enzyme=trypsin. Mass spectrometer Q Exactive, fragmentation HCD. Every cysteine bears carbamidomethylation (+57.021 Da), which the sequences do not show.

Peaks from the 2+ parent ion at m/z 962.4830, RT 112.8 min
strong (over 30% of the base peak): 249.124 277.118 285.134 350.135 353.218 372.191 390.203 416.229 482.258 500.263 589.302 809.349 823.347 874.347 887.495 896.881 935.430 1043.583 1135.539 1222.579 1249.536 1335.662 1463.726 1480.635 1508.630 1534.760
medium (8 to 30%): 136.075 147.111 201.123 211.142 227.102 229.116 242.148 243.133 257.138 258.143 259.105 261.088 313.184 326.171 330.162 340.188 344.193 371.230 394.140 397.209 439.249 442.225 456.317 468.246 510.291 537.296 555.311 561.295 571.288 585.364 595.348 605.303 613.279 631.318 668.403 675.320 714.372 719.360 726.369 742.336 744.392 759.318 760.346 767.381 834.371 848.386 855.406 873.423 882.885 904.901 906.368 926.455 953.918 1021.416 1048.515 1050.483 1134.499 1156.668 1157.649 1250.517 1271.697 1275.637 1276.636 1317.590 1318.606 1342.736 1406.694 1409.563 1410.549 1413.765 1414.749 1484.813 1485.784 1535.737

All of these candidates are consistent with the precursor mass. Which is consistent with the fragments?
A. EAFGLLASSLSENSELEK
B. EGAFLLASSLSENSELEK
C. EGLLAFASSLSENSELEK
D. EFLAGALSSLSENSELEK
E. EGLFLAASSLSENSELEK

D, sequence EFLAGALSSLSENSELEK. Count of matched b and y ions: 10 for A, 10 for B, 10 for C, 16 for D and 10 for E.

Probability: 0.99
Matched peaks: 147.111 (y1), 242.148 (internal LAG), 249.124 (a2), 258.143 (y2-18), 259.105 (b2-18), 277.118 (b2), 371.230 (y3-18), 372.191 (b3-18), 390.203 (b3), 500.263 (y4-18), 571.288 (b6-18), 589.302 (b6), 605.303 (y5), 719.360 (y6), 848.386 (y7), 935.430 (y8), 1048.515 (y9), 1135.539 (y10), 1222.579 (y11), 1335.662 (y12), 1406.694 (b14), 1463.726 (y14), 1534.760 (y15), 1535.737 (b15)